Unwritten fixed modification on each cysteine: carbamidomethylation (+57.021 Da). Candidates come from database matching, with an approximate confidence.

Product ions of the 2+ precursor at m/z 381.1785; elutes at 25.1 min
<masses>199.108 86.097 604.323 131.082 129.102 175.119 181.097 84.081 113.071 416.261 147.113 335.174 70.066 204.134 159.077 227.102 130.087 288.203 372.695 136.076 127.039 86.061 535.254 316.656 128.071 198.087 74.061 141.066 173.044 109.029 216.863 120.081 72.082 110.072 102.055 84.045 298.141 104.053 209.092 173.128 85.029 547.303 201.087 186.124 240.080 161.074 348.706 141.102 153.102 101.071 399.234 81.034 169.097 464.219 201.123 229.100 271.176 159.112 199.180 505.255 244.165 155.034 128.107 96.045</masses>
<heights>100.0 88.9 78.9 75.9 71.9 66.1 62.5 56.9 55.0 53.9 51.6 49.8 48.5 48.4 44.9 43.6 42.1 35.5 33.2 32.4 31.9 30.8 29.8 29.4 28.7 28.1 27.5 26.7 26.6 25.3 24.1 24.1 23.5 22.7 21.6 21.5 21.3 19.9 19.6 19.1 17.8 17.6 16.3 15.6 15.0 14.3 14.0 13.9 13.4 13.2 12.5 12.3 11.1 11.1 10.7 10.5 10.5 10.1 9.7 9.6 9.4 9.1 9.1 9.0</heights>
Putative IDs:
  [Delta:H(2)C(2)]-EAAEMGK (85%)
  another sequence or form (15%)
Theoretical neutral mass: 760.3425 Da | Precursor mass error: -0.1 ppm | Explained intensity: 34% | Bond coverage: 5 of 6 | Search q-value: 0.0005
Labelled peaks: 84.045 (immonium E-H2O), 84.081 (immonium K-NH3), 102.055 (immonium E), 104.053 (immonium M), 128.071 (a1+), 129.102 (y1-H2O+), 130.087 (y1-NH3+), 147.113 (y1+), 186.124 (y2-H2O+), 199.108 (a2+), 204.134 (y2+), 209.092 (b2-H2O+), 227.102 (b2+), 298.141 (b3+), 335.174 (y3+), 464.219 (y4+), 535.254 (y5+)

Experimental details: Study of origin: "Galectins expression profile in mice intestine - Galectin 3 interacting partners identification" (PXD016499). The sample originates from Mus musculus. Recorded for this sample: strain: C57BL/6; material: jejunum enterocytes. Digestion enzyme: trypsin. Fragmentation = HCD.